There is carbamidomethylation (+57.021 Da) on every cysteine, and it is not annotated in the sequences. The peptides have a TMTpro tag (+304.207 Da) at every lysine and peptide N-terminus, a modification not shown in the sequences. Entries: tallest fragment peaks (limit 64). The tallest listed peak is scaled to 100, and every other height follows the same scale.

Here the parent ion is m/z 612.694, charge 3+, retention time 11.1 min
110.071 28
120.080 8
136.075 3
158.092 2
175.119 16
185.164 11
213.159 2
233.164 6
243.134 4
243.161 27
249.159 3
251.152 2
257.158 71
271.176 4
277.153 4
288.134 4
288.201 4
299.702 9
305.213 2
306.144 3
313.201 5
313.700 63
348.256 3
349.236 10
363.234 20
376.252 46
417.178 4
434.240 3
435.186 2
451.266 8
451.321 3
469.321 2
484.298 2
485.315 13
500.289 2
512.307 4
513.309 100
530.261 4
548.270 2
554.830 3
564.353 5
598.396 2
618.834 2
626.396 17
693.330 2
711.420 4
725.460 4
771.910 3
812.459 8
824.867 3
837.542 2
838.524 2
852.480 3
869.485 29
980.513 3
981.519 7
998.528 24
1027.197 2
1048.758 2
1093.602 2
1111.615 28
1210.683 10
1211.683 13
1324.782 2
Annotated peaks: 513.309 -> b2; 257.158 -> b2(2+); 313.700 -> b3(2+); 376.252 -> b1; 869.485 -> y7; 110.071 -> imm. H; 1111.615 -> y9; 998.528 -> y8; 363.234 -> b4(2+); 626.396 -> b3; 175.119 -> y1; 1211.683 -> y10 M+1; 485.315 -> a2; 185.164 -> int LV-CO; 1210.683 -> y10; 120.080 -> imm. F; 812.459 -> y6; 451.266 -> y3; 564.353 -> y4; 711.420 -> y5; 277.153 -> int IY; 725.460 -> b4; 288.134 -> int GTF-H2O; 271.176 -> y2-NH3; 243.134 -> int IE; 288.201 -> y2; 434.240 -> y3-NH3; 306.144 -> int GTF; 249.159 -> int IY-CO; 348.256 -> a1; 980.513 -> y8-H2O; 136.075 -> imm. Y; 435.186 -> int EGTF; 213.159 -> int LV; 484.298 -> b6(2+); 305.213 -> intact tag; 158.092 -> y1-NH3; 598.396 -> a3; 1093.602 -> y9-H2O; 251.152 -> int HL
Rank 1: AHLVIEGTFIYLR (99%)
Modifications: only the fixed ones; Formula: C81[13C]7H139N19[15N]2O21; Intensity explained: 84%; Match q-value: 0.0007; Precursor neutral mass: 1835.060 Da; Order not fixed by the main ion series: none

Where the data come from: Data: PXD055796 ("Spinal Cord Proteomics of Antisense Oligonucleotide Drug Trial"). The biological source of the sample is Homo sapiens. Recorded for this sample: run type: fraction series; material: spinal cord tissue; extract: high-pH reversed-phase peptide fraction; fraction: 24. For digestion, trypsin was used. The spectra come from Orbitrap Astral, and fragmentation was by HCD.